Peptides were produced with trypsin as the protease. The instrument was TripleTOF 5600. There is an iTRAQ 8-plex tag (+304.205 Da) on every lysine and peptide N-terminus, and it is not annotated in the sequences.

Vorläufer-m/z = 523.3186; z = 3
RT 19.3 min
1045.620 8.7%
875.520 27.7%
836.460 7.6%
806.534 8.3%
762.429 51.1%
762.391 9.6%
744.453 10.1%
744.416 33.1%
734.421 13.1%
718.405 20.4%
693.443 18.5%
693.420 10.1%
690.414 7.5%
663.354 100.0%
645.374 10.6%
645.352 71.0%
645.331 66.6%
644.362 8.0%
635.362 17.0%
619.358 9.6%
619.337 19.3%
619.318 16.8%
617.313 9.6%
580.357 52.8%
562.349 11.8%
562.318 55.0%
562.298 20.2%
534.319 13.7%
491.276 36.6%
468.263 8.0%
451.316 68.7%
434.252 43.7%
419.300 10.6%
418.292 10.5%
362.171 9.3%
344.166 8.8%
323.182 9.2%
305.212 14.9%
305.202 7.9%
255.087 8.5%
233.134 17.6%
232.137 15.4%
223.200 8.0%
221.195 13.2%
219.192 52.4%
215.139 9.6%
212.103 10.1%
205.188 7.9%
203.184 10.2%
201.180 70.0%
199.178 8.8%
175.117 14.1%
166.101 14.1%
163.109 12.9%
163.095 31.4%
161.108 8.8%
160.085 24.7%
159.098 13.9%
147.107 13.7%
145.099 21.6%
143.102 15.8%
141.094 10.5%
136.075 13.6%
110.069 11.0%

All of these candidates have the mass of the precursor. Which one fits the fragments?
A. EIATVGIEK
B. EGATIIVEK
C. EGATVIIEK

C

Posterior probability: 99%
Annotation: 305.212 (intact tag); 434.252 (b1); 451.316 (y1); 491.276 (b2); 534.319 (a3); 562.318 (b3); 562.349 (y2-H2O); 580.357 (y2); 635.362 (a4); 645.352 (b4-H2O); 663.354 (b4); 693.443 (y3); 744.416 (b5-H2O); 762.429 (b5); 806.534 (y4); 875.520 (b6)